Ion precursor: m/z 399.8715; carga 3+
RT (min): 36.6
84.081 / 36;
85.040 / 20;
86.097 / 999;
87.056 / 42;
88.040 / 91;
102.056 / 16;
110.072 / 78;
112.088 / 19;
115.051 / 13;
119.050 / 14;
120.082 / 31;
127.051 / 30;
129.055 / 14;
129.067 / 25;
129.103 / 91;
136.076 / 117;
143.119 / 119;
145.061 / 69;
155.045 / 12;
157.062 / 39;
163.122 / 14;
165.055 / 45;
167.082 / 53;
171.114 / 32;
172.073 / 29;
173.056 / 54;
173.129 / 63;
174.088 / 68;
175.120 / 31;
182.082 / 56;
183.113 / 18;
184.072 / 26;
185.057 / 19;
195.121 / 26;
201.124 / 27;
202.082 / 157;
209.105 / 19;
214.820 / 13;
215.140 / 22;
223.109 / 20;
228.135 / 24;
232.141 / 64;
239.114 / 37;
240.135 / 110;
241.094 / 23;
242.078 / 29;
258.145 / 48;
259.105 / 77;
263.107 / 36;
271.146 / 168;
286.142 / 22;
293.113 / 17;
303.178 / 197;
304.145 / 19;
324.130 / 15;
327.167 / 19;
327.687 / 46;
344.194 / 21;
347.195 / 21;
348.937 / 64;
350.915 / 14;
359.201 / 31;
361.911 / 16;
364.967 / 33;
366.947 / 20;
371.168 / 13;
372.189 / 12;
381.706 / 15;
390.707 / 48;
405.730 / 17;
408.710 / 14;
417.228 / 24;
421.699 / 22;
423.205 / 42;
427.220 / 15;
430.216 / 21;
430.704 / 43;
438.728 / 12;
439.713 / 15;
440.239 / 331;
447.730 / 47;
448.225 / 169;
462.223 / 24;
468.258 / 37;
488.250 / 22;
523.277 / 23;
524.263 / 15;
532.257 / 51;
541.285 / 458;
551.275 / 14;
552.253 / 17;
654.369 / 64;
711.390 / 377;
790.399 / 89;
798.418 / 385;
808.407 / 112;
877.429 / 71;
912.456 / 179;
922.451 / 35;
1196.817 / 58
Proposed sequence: DGINSGITHAGR
Conf.: 99%
Modifications: none
Chemical formula: C48H80N18O18
Theoretical neutral mass: 1196.5898 Da
Bonds covered: 10 of 11
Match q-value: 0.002
Protein match: Suprabasin (SBSN, Q6UWP8)
Position in protein: 52-63
Taxon: Homo sapiens
Measured neutral mass: 1196.593 Da
Explained peaks: [(86.097, "L/I immonium"), (541.285, "y5"), (798.418, "y8"), (711.390, "y7"), (440.239, "y4"), (303.178, "y3"), (912.456, "y9"), (448.225, "b9 2+"), (271.146, "y5 2+"), (202.082, "int. NS"), (143.119, "int. GI-CO"), (88.040, "a1"), (110.072, "H immonium"), (259.105, "int. NSG"), (877.429, "b9-H2O"), (145.061, "a2"), (174.088, "int. NS-CO"), (654.369, "y6"), (232.141, "y2"), (173.056, "b2"), (258.145, "a3"), (390.707, "y8-H2O 2+"), (447.730, "y9-H2O 2+"), (327.687, "y6 2+"), (87.056, "N immonium"), (423.205, "y4-NH3"), (239.114, "int. TH"), (171.114, "int. GI"), (175.120, "y1"), (184.072, "int. NS-H2O"), (129.067, "int. AG"), (228.135, "int. IN"), (523.277, "y5-H2O"), (241.094, "int. NSG-H2O"), (286.142, "b3"), (215.140, "int. IT"), (347.195, "y7-H2O 2+"), (112.088, "R-NH3 immonium"), (209.105, "int. HA"), (524.263, "y5-NH3"), (155.045, "b2-H2O"), (372.189, "int. GINS")]

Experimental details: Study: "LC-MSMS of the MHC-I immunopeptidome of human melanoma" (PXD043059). Sampled organism(s): Homo sapiens. Sample conditions: extract: MHC class I immunoprecipitated peptides. No digest: the peptides were measured without adding a protease. Recorded on orbitrap.